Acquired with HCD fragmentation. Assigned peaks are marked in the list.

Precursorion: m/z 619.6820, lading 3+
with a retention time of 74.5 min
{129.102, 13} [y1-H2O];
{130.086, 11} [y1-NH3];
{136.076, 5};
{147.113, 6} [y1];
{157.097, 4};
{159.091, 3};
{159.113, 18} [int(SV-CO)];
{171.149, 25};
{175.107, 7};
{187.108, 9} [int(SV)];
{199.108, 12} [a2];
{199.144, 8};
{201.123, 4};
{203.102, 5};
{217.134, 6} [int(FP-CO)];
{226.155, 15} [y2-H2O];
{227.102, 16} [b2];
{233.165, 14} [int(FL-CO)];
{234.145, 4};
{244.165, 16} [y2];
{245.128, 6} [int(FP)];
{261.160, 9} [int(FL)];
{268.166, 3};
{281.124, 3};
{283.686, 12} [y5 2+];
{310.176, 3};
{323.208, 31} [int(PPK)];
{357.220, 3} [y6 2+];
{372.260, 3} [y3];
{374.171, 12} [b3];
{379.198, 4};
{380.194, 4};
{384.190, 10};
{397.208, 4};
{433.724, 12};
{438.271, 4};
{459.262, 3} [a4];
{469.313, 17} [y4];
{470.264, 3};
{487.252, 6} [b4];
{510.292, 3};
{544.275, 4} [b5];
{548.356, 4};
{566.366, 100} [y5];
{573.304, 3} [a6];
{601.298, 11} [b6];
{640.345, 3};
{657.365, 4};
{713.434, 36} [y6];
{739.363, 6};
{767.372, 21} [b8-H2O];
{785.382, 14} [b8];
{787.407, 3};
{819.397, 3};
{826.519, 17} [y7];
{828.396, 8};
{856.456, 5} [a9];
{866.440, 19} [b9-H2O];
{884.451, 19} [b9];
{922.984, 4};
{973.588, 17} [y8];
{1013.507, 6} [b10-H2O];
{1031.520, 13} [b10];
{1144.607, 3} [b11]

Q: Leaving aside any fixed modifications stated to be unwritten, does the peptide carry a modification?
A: No, there is none to report.

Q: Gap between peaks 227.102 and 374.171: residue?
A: That is a gap of 147.069, so it matches phenylalanine (F) (residue mass 147.068).

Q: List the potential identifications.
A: PEFLGGPSVFLFPPKPK
Chance of being right: 99%
Next best: none in contention

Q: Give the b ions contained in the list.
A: b2, b3, b4, b5, b6, b8, b9, b10 and b11.

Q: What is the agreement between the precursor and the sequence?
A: Error +0.3 ppm vs. calculated m/z 619.6818.

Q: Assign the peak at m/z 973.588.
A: m/z 973.588 = y8; the last 8 residues (FLFPPKPK), charge 1+.

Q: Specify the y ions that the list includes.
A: y1, y2, y3, y4, y5, y6, y7 and y8.